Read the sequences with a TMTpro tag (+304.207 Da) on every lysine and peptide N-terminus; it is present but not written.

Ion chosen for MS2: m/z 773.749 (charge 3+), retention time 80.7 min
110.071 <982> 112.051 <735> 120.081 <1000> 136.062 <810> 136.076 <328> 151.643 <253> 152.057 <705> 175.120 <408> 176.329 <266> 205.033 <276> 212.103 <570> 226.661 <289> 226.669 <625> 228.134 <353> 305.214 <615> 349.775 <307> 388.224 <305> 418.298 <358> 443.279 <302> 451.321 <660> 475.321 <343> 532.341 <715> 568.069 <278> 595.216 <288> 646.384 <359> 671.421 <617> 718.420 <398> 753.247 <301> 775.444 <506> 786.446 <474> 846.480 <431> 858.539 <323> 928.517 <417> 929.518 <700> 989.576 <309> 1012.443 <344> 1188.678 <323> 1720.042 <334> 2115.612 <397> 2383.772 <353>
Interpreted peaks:
175.120: y1 +R
671.421: y6
786.446: y7 +D
928.517: y9 +AA
475.321: b2 +AV
532.341: b3 +G
718.420: b4 +W
775.444: b5 +G
846.480: b6 +A
929.518: b7-18
305.214: whole tag
Proposed sequence: AVGWGATVMVDAADLVVQGR
How sure: probable, 90%
Modifications: only the fixed ones; Elemental formula: C96[13C]7H168N26[15N]2O30S; Share of listed intensity explained: 31%; Cleavages seen: 9 of 19; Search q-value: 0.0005; Protein match: Huntingtin-interacting protein 1 (HIP1, O00291); Taxon: Homo sapiens; Order taken from the database: A1-V2, T7-D11, L15-G19

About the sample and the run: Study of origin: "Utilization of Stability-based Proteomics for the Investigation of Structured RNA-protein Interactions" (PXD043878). The material is from Homo sapiens. Sample conditions: strain: LNCaP; material: nuclear lysate. The enzyme used for digestion was trypsin. The instrument was Orbitrap Exploris 480, and the fragmentation method was HCD.